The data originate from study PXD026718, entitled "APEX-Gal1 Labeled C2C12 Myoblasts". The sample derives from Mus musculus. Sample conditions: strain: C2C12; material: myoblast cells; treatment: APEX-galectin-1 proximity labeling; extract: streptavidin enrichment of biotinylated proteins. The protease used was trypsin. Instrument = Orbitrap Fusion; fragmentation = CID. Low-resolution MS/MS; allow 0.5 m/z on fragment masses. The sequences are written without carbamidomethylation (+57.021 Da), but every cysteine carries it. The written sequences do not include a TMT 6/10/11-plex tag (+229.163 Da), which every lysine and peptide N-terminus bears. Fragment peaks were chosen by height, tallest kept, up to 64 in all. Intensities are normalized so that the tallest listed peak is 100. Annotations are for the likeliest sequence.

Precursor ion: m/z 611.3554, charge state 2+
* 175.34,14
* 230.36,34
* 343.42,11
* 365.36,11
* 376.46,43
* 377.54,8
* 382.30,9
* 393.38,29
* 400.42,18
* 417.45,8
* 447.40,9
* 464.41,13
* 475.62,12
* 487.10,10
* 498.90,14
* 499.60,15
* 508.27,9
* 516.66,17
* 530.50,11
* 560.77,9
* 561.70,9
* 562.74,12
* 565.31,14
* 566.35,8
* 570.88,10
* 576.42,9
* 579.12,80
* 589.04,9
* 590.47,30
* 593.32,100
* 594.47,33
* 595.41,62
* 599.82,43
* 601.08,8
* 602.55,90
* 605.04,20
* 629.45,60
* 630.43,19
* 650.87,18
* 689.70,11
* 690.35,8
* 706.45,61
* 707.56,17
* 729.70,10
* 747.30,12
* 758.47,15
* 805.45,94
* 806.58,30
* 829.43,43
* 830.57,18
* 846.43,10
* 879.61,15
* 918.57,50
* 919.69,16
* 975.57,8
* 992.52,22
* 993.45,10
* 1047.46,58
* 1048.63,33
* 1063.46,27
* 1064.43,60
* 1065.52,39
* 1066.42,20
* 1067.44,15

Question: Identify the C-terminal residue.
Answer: R = arginine.

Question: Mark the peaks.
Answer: {"b3": 593.32, "b5": 805.45, "prec-H2O 2+": 602.55, "b4": 706.45, "y5": 629.45, "b7": 1047.46, "b6": 918.57, "y7": 829.43, "b3 M+1": 594.47, "b7 M+1": 1048.63, "b5 M+1": 806.58, "b1": 393.38, "y5 M+1": 630.43, "y7 M+1": 830.57, "b4 M+1": 707.56, "b6 M+1": 919.69, "y6": 758.47, "a3": 565.31, "b2": 464.41}

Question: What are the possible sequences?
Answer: YAELVLER
Confidence: 0.99
Also possible: none found